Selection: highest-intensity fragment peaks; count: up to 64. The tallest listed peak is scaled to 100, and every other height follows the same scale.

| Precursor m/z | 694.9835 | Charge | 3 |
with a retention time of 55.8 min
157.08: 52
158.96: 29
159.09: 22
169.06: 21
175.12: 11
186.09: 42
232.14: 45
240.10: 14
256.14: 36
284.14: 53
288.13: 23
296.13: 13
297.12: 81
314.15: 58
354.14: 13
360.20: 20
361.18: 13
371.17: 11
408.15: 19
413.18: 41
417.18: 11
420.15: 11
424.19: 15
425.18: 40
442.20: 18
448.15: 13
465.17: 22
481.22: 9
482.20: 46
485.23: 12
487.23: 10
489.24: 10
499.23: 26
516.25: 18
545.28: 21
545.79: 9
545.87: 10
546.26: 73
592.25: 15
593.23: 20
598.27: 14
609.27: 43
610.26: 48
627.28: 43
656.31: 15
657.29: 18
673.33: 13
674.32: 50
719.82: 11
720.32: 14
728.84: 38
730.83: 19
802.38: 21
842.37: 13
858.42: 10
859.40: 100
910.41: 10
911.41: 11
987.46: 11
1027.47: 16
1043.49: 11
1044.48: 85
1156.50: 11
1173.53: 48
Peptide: QGQQGQPWEGQGQQGQQ(+0.98)GR, 65% or QGQQGQPWEGQGQQGQ(+0.98)QGR, 35%
These differ only in where the modification sits.
Neutral mass: 2081.929 Da
Peak identities for the leading candidate:
157.08: 52 (?)
158.96: 29 (?)
159.09: 22 (immonium W)
169.06: 21 (b2-17)
175.12: 11 (y1)
186.09: 42 (b2)
232.14: 45 (y2)
240.10: 14 (?)
256.14: 36 (internal PW-28)
284.14: 53 (internal PW)
288.13: 23 (?)
296.13: 13 (b3-18)
297.12: 81 (b3-17)
314.15: 58 (b3)
354.14: 13 (?)
360.20: 20 (?)
361.18: 13 (y3)
371.17: 11 (internal GQQG)
408.15: 19 (?)
413.18: 41 (internal PWE)
417.18: 11 (?)
420.15: 11 (?)
424.19: 15 (b4-18)
425.18: 40 (b4-17)
442.20: 18 (b4)
448.15: 13 (?)
465.17: 22 (?)
481.22: 9 (b5-18)
482.20: 46 (b5-17)
485.23: 12 (?)
487.23: 10 (?)
489.24: 10 (y4)
499.23: 26 (b5)
516.25: 18 (?)
545.28: 21 (?)
545.79: 9 (?)
545.87: 10 (?)
546.26: 73 (y5)
592.25: 15 (?)
593.23: 20 (?)
598.27: 14 (internal PWEGQ)
609.27: 43 (b6-18)
610.26: 48 (b6-17)
627.28: 43 (b6)
656.31: 15 (?)
657.29: 18 (y6-17)
673.33: 13 (?)
674.32: 50 (y6)
719.82: 11 (y13-18^2+)
720.32: 14 (y13-17^2+)
728.84: 38 (y13^2+)
730.83: 19 (?)
802.38: 21 (y7)
842.37: 13 (y8-17)
858.42: 10 (?)
859.40: 100 (y8)
910.41: 10 (b8)
911.41: 11 (?)
987.46: 11 (y9)
1027.47: 16 (?)
1043.49: 11 (?)
1044.48: 85 (y10)
1156.50: 11 (y11-17)
1173.53: 48 (y11)

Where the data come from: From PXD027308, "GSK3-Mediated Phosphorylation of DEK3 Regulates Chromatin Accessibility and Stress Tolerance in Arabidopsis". Sample species: Arabidopsis thaliana. Conditions of this sample: material: seedling nuclei; time: 10 days old; genotype: DEK3 T313D-GFP (phospho-mimic); treatment: GFP immunoprecipitation; extract: anti-GFP pull-down of cross-linked nuclear extract. Digestion of the proteins employed trypsin. The peptide ions were fragmented by HCD; the mass spectrometer was Q Exactive.